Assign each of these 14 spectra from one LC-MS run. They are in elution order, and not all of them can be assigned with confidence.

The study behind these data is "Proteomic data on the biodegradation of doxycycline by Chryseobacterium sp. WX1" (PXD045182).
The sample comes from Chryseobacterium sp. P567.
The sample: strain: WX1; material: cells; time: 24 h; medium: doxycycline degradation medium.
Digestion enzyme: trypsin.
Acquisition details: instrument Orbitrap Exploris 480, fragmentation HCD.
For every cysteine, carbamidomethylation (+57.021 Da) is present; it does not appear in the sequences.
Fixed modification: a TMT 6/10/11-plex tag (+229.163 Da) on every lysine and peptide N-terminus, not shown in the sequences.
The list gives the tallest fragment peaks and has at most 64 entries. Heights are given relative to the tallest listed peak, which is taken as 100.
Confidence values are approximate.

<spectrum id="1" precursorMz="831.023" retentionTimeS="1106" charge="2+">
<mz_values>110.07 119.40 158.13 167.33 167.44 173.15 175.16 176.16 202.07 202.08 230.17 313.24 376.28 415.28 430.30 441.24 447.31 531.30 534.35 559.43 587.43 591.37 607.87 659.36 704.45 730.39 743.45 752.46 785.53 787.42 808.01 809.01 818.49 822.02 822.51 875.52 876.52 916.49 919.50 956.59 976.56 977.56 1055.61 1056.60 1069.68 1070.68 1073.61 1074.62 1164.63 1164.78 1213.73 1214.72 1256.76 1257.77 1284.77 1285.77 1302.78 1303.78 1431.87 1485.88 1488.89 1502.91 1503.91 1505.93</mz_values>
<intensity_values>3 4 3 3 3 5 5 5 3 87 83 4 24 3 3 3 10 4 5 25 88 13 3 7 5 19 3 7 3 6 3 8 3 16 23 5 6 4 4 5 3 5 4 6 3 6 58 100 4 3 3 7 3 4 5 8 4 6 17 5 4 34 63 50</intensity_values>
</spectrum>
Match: KPTGNLGSAK via the M+1 peak, 99%
Peak labels: 376.28 (y1+), 447.31 (y2+), 534.35 (y3+), 591.37 (y4+), 704.45 (y5+), 818.49 (y6+), 875.52 (y7+), 976.56 (y8+), 1073.61 (y9+), 587.43 (b1+), 785.53 (b3+), 956.59 (b5+), 1069.68 (b6+), 1213.73 (b8+), 1284.77 (b9+), 1055.61 (y9-H2O+), 1056.60 (y9-NH3+), 559.43 (a1+), 822.02 (p-NH3++), 230.17 (cleaved tag), 822.51 (p-NH3++ iso1), 876.52 (y7+ iso1), 977.56 (y8+ iso1), 1070.68 (b6+ iso1), 1074.62 (y9+ iso1), 1214.72 (b8+ iso1), 1285.77 (b9+ iso1)

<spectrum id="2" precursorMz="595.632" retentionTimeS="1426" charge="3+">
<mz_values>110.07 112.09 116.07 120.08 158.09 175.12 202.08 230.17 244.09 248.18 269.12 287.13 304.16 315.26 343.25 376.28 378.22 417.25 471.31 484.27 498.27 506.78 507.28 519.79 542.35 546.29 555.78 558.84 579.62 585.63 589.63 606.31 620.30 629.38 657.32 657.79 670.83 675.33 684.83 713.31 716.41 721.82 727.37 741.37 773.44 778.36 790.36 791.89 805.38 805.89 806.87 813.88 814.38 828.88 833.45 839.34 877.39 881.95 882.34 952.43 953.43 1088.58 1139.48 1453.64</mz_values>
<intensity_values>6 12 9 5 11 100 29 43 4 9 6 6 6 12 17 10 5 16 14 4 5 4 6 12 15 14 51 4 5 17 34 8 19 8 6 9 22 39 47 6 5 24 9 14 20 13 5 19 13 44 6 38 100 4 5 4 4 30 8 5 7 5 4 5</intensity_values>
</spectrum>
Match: no reliable match

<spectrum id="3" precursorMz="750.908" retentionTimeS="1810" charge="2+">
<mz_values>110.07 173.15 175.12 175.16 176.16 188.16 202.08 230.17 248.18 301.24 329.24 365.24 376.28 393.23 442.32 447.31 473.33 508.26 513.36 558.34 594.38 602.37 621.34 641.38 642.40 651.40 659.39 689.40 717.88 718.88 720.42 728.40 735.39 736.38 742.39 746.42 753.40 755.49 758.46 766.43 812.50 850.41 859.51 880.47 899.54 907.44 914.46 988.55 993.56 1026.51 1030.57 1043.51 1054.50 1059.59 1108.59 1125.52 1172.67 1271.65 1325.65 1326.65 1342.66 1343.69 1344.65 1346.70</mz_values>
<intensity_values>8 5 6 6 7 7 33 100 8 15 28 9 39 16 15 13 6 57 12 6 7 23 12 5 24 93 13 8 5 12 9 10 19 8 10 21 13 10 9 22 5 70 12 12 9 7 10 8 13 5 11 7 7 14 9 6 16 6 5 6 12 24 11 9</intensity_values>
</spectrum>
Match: YDLNN[+0.9840]GFAK, 99%
Peak labels: 376.28 (y1+), 447.31 (y2+), 594.38 (y3+), 651.40 (y4+), 766.43 (y5+), 880.47 (y6+), 993.56 (y7+), 1108.59 (y8+), 393.23 (b1+), 508.26 (b2+), 621.34 (b3+), 735.39 (b4+), 850.41 (b5+), 907.44 (b6+), 1054.50 (b7+), 365.24 (a1+), 1026.51 (a7+), 742.39 (p-NH3++), 230.17 (cleaved tag)

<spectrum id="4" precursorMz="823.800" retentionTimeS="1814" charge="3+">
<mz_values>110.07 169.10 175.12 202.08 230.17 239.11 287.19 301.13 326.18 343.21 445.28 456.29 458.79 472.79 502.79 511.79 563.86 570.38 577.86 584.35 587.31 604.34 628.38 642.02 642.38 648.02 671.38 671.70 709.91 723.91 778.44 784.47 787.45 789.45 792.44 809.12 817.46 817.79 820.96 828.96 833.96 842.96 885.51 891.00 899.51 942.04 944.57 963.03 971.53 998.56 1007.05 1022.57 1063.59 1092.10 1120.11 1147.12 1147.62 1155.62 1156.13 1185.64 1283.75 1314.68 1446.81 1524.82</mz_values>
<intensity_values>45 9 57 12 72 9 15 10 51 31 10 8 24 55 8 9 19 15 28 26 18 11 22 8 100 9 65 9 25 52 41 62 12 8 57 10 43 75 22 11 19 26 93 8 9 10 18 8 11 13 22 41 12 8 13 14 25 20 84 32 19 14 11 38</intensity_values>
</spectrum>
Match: GWNKPLEYHTISGALPAR via the M+1 peak, 99%
Peak labels: 175.12 (y1+), 343.21 (y3+), 456.29 (y4+), 584.35 (y6+), 671.38 (y7+), 784.47 (y8+), 885.51 (y9+), 1022.57 (y10+), 511.79 (y10++), 1185.64 (y11+), 1314.68 (y12+), 1524.82 (y14+), 998.56 (y16++), 287.19 (b1+), 587.31 (b3+), 944.57 (b4+), 472.79 (b4++), 577.86 (b6++), 1283.75 (b7+), 642.38 (b7++), 1446.81 (b8+), 723.91 (b8++), 792.44 (b9++), 842.96 (b10++), 899.51 (b11++), 971.53 (b13++), 1007.05 (b14++), 1063.59 (b15++), 326.18 (y3-NH3+), 502.79 (y10-H2O++), 833.96 (b10-H2O++), 891.00 (b11-NH3++), 963.03 (b13-NH3++), 445.28 (a2+), 817.46 (p-H2O+++), 817.79 (p-NH3+++), 169.10 (internal PA), 239.11 (internal HT), 301.13 (internal WN), 110.07 (imm. H), 230.17 (cleaved tag)

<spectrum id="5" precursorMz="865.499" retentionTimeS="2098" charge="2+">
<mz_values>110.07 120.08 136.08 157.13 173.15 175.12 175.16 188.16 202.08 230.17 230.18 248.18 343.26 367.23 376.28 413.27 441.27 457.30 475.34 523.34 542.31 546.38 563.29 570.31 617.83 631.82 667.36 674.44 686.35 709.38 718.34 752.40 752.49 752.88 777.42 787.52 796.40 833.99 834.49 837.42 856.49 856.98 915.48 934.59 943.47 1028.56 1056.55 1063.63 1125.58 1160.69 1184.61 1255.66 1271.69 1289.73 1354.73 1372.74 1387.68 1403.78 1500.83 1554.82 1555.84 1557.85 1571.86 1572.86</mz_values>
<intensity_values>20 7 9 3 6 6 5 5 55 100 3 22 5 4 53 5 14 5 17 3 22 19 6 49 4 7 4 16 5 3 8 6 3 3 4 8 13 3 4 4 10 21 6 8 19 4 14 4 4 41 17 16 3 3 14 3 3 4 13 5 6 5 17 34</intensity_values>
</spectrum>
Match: PNEPEFLQAVK, 99%
Peak labels: 376.28 (y1+), 475.34 (y2+), 546.38 (y3+), 674.44 (y4+), 787.52 (y5+), 934.59 (y6+), 1063.63 (y7+), 1160.69 (y8+), 1289.73 (y9+), 1403.78 (y10+), 441.27 (b2+), 570.31 (b3+), 667.36 (b4+), 796.40 (b5+), 943.47 (b6+), 1056.55 (b7+), 1184.61 (b8+), 1255.66 (b9+), 1354.73 (b10+), 413.27 (a2+), 542.31 (a3+), 915.48 (a6+), 1028.56 (a7+), 856.49 (p-H2O++), 856.98 (p-NH3++), 686.35 (internal PEFLQA), 120.08 (imm. F), 230.17 (cleaved tag)

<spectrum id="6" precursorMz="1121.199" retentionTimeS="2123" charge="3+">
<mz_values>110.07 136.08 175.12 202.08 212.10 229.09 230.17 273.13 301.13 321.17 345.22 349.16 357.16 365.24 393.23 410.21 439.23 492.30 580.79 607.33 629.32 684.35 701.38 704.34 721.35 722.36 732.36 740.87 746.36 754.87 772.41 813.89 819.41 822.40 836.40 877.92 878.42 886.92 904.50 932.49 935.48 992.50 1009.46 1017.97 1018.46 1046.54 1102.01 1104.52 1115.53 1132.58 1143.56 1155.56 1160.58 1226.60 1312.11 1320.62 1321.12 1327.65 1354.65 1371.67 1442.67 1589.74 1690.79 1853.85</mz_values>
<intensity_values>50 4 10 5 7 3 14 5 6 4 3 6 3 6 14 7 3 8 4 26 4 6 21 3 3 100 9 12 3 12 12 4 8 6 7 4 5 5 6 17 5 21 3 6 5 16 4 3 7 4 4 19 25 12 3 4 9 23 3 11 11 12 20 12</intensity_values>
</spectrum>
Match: no peptide assigned

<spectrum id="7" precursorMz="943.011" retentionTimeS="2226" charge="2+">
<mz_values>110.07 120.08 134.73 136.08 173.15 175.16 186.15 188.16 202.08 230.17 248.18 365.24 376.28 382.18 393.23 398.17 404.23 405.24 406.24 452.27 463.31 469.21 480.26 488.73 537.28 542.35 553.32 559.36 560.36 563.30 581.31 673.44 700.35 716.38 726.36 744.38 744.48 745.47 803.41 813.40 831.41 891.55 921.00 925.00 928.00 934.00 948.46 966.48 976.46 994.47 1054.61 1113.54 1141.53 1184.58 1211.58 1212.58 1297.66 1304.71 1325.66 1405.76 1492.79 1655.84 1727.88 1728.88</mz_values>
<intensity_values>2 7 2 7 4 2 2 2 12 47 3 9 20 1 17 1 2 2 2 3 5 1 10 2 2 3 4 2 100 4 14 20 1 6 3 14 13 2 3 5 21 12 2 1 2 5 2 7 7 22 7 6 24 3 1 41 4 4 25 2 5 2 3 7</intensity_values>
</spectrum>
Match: YSTYSYFALPSK, 99%
Peak labels: 376.28 (y1+), 463.31 (y2+), 560.36 (y3+), 673.44 (y4+), 744.48 (y5+), 891.55 (y6+), 1054.61 (y7+), 1304.71 (y9+), 1405.76 (y10+), 1492.79 (y11+), 393.23 (b1+), 480.26 (b2+), 581.31 (b3+), 744.38 (b4+), 831.41 (b5+), 994.47 (b6+), 1212.58 (b8+), 1325.66 (b9+), 542.35 (y3-H2O+), 563.30 (b3-H2O+), 726.36 (b4-H2O+), 813.40 (b5-H2O+), 976.46 (b6-H2O+), 365.24 (a1+), 452.27 (a2+), 553.32 (a3+), 716.38 (a4+), 803.41 (a5+), 966.48 (a6+), 1184.58 (a8+), 1297.66 (a9+), 934.00 (p-H2O++), 382.18 (internal YFA), 398.17 (internal SYF), 469.21 (internal SYFA), 120.08 (imm. F), 136.08 (imm. Y), 230.17 (cleaved tag)

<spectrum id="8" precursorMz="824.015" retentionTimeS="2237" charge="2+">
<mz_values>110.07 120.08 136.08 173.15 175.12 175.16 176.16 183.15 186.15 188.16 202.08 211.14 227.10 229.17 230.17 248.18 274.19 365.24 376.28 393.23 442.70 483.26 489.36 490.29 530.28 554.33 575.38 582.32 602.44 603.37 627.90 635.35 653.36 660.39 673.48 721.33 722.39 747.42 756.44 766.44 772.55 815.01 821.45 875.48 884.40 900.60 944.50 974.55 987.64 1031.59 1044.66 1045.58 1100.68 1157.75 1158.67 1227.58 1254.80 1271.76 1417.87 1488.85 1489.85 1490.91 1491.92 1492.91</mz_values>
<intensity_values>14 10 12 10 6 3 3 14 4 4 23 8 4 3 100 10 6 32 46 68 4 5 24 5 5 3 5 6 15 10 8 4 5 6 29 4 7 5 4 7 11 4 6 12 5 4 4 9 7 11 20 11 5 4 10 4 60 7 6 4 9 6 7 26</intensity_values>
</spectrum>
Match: YPIGSQVALLK, 99%
Peak labels: 376.28 (y1+), 489.36 (y2+), 602.44 (y3+), 673.48 (y4+), 772.55 (y5+), 900.60 (y6+), 987.64 (y7+), 1044.66 (y8+), 1157.75 (y9+), 1254.80 (y10+), 627.90 (y10++), 393.23 (b1+), 490.29 (b2+), 603.37 (b3+), 660.39 (b4+), 747.42 (b5+), 875.48 (b6+), 974.55 (b7+), 1045.58 (b8+), 1158.67 (b9+), 1271.76 (b10+), 365.24 (a1+), 575.38 (a3+), 815.01 (p-H2O++), 183.15 (internal PI-CO), 211.14 (internal PI), 483.26 (internal PIGSQ), 582.32 (internal PIGSQV), 136.08 (imm. Y), 230.17 (cleaved tag)

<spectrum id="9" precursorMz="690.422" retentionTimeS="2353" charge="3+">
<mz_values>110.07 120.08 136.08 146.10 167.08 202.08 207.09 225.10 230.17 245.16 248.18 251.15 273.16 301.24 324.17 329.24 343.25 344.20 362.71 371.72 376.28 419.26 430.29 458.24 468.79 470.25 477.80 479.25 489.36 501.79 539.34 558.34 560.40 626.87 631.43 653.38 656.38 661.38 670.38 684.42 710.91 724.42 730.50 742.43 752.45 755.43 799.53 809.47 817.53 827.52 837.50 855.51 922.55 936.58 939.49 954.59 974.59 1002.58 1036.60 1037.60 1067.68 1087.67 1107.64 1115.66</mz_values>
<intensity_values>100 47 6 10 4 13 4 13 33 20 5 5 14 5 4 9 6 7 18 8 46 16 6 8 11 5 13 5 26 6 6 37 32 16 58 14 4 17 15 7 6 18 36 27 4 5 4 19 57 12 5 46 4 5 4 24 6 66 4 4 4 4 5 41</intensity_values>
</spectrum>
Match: VTQPSIFIHSVAALK, 99%
Peak labels: 376.28 (y1+), 489.36 (y2+), 560.40 (y3+), 631.43 (y4+), 730.50 (y5+), 817.53 (y6+), 954.59 (y7+), 477.80 (y7++), 1067.68 (y8+), 329.24 (b1+), 430.29 (b2+), 558.34 (b3+), 742.43 (b5+), 855.51 (b6+), 1002.58 (b7+), 1115.66 (b8+), 626.87 (b9++), 670.38 (b10++), 755.43 (b12++), 799.53 (y6-H2O+), 936.58 (y7-H2O+), 468.79 (y7-H2O++), 724.42 (b5-H2O+), 837.50 (b6-H2O+), 661.38 (b10-H2O++), 710.91 (b11-H2O++), 301.24 (a1+), 827.52 (a6+), 974.59 (a7+), 1087.67 (a8+), 684.42 (p-H2O+++), 207.09 (internal HS-H2O), 225.10 (internal HS), 251.15 (internal IH), 324.17 (internal HSV), 110.07 (imm. H), 120.08 (imm. F), 230.17 (cleaved tag)

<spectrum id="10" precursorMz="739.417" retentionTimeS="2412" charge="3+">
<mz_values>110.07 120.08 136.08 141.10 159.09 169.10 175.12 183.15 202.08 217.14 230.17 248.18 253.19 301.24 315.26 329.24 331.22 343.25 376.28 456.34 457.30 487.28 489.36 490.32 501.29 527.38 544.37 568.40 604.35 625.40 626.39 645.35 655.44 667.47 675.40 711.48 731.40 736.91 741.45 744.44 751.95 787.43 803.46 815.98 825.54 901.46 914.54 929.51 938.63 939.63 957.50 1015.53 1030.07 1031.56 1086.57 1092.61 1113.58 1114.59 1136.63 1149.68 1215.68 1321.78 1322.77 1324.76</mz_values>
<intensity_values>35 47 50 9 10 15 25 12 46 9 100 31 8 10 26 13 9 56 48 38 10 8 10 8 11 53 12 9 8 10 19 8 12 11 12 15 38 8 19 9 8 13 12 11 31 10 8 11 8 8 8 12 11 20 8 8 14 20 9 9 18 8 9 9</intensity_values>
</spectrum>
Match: EFRPLEPGFGLTIGNALR, 45%
Peak labels: 175.12 (y1+), 744.44 (y7+), 914.54 (y9+), 1215.68 (y12+), 501.29 (b6++), 736.91 (b11++), 787.43 (b12++), 929.51 (b15++), 645.35 (b3-NH3+), 331.22 (a1+), 120.08 (imm. F), 230.17 (cleaved tag)

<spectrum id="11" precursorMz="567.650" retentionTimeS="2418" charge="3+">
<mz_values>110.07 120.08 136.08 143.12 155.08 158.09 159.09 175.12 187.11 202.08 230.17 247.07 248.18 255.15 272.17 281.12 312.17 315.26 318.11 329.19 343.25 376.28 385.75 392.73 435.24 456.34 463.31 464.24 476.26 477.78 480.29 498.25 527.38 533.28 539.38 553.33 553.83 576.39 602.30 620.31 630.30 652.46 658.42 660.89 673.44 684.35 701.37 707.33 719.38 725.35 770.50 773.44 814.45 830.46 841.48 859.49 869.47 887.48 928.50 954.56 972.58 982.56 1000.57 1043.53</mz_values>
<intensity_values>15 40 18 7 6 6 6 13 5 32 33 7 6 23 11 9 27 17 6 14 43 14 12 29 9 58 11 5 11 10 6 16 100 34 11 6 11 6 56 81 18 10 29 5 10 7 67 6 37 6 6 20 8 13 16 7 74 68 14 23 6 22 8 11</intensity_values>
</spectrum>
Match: IIAMDGGLVS[-18.0106]GFGPR, 80%
Peak labels: 175.12 (y1+), 272.17 (y2+), 329.19 (y3+), 476.26 (y4+), 533.28 (y5+), 602.30 (y6+), 701.37 (y7+), 814.45 (y8+), 928.50 (y10+), 1043.53 (y11+), 343.25 (b1+), 456.34 (b2+), 527.38 (b3+), 658.42 (b4+), 773.44 (b5+), 830.46 (b6+), 887.48 (b7+), 1000.57 (b8+), 158.09 (y1-NH3+), 255.15 (y2-NH3+), 312.17 (y3-NH3+), 684.35 (y7-NH3+), 869.47 (b7-H2O+), 982.56 (b8-H2O+), 315.26 (a1+), 859.49 (a7+), 972.58 (a8+), 155.08 (internal GP), 247.07 (internal MD), 318.11 (internal AMD), 120.08 (imm. F), 230.17 (cleaved tag)

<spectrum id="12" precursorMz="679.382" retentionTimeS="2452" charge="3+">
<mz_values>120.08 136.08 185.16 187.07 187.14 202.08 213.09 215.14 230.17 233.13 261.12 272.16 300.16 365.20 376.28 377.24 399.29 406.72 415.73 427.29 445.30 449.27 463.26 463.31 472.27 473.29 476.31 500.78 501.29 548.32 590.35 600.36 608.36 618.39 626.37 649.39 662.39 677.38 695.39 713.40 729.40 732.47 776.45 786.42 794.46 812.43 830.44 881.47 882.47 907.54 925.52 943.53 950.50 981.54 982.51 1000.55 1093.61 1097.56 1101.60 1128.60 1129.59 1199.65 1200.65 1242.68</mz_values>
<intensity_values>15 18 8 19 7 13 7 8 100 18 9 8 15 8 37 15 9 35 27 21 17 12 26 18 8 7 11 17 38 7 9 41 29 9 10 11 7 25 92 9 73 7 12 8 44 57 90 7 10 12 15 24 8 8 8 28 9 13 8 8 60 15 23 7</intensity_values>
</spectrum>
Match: no peptide assigned

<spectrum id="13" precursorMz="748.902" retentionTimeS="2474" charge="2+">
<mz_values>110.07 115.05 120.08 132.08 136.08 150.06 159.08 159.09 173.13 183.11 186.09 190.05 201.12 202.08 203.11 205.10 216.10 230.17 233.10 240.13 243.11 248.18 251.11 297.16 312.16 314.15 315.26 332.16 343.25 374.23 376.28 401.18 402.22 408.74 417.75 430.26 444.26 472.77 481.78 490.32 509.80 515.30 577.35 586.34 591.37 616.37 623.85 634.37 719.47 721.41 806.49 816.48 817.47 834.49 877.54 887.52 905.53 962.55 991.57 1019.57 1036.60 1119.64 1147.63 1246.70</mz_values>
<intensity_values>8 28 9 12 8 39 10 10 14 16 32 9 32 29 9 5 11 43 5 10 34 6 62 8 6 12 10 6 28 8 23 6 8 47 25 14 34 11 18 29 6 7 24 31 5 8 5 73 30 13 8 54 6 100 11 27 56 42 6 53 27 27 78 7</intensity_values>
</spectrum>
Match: LFSGLSAGGQVTM, 99%
Peak labels: 150.06 (y1+), 251.11 (y2+), 343.25 (b1+), 490.32 (b2+), 577.35 (b3+), 634.37 (b4+), 834.49 (b6+), 905.53 (b7+), 962.55 (b8+), 1019.57 (b9+), 1147.63 (b10+), 1246.70 (b11+), 233.10 (y2-H2O+), 332.16 (y3-H2O+), 616.37 (b4-H2O+), 816.48 (b6-H2O+), 887.52 (b7-H2O+), 315.26 (a1+), 806.49 (a6+), 877.54 (a7+), 991.57 (a9+), 1119.64 (a10+), 115.05 (internal GG), 159.08 (internal SA), 173.13 (internal LS-CO), 183.11 (internal LS-H2O), 186.09 (internal GQ), 201.12 (internal LS), 216.10 (internal SAG), 243.11 (internal GGQ), 314.15 (internal AGGQ), 120.08 (imm. F), 230.17 (cleaved tag)

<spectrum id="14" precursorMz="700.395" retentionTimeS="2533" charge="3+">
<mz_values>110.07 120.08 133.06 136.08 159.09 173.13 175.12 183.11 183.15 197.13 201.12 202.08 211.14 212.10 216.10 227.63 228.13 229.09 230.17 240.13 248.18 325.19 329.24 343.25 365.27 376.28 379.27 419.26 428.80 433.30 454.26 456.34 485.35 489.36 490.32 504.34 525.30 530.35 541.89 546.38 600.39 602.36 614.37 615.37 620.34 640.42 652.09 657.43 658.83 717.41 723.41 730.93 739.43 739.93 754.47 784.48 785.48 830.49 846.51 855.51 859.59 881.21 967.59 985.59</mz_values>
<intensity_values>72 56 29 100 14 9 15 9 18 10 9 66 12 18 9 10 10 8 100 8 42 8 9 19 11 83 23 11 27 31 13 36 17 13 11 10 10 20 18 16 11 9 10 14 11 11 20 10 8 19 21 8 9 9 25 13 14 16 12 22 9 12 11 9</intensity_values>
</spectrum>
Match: ILPSNTPILNNAVNYIN, 80%
Peak labels: 133.06 (y1+), 343.25 (b1+), 456.34 (b2+), 640.42 (b4+), 754.47 (b5+), 855.51 (b6+), 228.13 (y2-H2O+), 136.08 (imm. Y), 230.17 (cleaved tag)